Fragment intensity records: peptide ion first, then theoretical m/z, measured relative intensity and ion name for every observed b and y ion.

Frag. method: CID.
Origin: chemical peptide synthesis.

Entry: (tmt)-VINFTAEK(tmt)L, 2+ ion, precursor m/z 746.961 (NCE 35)
- [329.239,0.54] <b_1>
- [442.323,0.35] <b_2>
- [489.360,0.51] <y_2>
- [556.366,0.37] <b_3>
- [618.402,0.21] <y_3>
- [681.413,0.91] <b_8²⁺>
- [689.440,0.40] <y_4>
- [703.434,0.31] <b_4>
- [790.487,0.50] <y_5>
- [804.482,0.21] <b_5>
- [875.519,0.17] <b_6>
- [937.556,0.38] <y_6>
- [1004.561,0.46] <b_7>
- [1051.599,0.83] <y_7>
- [1164.683,1.00] <y_8>

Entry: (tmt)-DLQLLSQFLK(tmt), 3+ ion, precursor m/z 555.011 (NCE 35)
- [318.718,0.02] <y_3²⁺>
- [376.276,0.80] <y_1>
- [382.747,0.07] <y_4²⁺>
- [426.263,0.11] <y_5²⁺>
- [482.805,0.02] <y_6²⁺>
- [489.360,1.00] <y_2>
- [539.347,0.07] <y_7²⁺>
- [586.340,0.04] <b_3>
- [636.428,0.40] <y_3>
- [699.424,0.16] <b_4>
- [764.487,0.04] <y_4>
- [812.508,0.20] <b_5>
- [851.519,0.04] <y_5>
- [899.540,0.04] <b_6>
- [1027.599,0.04] <b_7>

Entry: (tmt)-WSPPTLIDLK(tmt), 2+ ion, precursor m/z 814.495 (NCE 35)
- [376.276,0.23] <y_1>
- [415.781,0.03] <y_5²⁺>
- [416.250,0.36] <b_1>
- [489.360,0.74] <y_2>
- [503.282,0.58] <b_2>
- [514.831,0.02] <y_7²⁺>
- [563.358,0.32] <y_8²⁺>
- [600.334,0.02] <b_3>
- [604.387,0.21] <y_3>
- [606.874,0.02] <y_9²⁺>
- [697.387,0.01] <b_4>
- [717.471,0.16] <y_4>
- [798.435,0.08] <b_5>
- [830.555,0.08] <y_5>
- [911.519,0.08] <b_6>
- [931.603,0.05] <y_6>
- [1024.603,0.10] <b_7>
- [1028.655,0.20] <y_7>
- [1125.708,1.00] <y_8>
- [1139.630,0.53] <b_8>
- [1212.740,0.50] <y_9>
- [1252.714,0.09] <b_9>

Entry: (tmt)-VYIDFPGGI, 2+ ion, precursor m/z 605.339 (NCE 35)
- [189.123,0.01] <y_2>
- [246.145,0.01] <y_3>
- [329.239,0.01] <b_1>
- [343.198,0.78] <y_4>
- [490.266,0.16] <y_5>
- [492.302,0.11] <b_2>
- [720.413,0.07] <b_4>
- [867.481,1.00] <b_5>
- [1021.556,0.03] <b_7>
- [1078.577,0.06] <b_8>

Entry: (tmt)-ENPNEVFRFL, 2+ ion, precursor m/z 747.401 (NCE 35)
- [279.170,0.04] <y_2>
- [341.208,0.01] <y_5²⁺>
- [359.213,0.30] <b_1>
- [435.271,0.07] <y_3>
- [473.256,0.39] <b_2>
- [568.298,0.02] <y_9²⁺>
- [570.308,0.04] <b_3>
- [582.340,0.08] <y_4>
- [608.320,1.00] <b_8²⁺>
- [681.408,0.29] <y_5>
- [684.351,0.13] <b_4>
- [810.451,0.02] <y_6>
- [813.394,0.45] <b_5>
- [912.462,0.26] <b_6>
- [924.494,0.02] <y_7>
- [1021.547,0.23] <y_8>
- [1059.531,0.09] <b_7>
- [1135.589,0.14] <y_9>